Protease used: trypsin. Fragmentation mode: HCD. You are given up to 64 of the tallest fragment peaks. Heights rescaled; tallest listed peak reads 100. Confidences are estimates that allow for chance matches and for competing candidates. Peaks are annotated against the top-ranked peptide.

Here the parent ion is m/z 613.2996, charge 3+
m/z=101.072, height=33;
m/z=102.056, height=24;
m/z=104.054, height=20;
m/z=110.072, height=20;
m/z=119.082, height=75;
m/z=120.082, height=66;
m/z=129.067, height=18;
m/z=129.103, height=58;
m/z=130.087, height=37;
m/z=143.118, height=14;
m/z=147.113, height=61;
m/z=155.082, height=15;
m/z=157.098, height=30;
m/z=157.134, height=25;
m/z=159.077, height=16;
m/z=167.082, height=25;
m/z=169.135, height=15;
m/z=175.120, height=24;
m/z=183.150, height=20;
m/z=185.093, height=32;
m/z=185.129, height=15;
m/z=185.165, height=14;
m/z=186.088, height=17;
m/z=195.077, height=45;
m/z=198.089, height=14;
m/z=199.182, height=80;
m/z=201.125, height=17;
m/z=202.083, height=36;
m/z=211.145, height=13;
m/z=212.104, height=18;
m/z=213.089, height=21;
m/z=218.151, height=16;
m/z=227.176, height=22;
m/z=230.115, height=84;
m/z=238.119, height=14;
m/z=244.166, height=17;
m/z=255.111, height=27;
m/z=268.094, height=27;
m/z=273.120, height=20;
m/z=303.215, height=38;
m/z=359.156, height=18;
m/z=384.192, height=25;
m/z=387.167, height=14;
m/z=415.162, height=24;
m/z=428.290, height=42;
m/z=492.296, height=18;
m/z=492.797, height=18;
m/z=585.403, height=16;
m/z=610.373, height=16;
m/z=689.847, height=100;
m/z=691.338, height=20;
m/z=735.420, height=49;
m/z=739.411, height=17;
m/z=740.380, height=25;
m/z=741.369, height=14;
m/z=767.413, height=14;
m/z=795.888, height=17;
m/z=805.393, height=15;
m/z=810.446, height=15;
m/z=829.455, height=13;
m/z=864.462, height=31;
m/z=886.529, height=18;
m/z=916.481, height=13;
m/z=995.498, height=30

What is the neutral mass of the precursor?
M = (m/z − 1.00728) × 3 = 1836.877 Da.

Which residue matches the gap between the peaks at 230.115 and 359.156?
Observed difference: 129.041. Matching residue: glutamate (E). Residue mass: 129.043.

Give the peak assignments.
147.113,y1
303.215,y2
735.420,y6
864.462,y7
995.498,y8
689.847,y12++
230.115,b2
359.156,b3
129.103,y1-H2O
130.087,y1-NH3
795.888,y14-H2O++
212.104,b2-H2O
213.089,b2-NH3
384.192,int. PSAQ
101.072,Q immonium
102.056,E immonium
104.054,M immonium
120.082,F immonium

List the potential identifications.
TQETPSAQMEGFLN[Deamidated]RK [very high]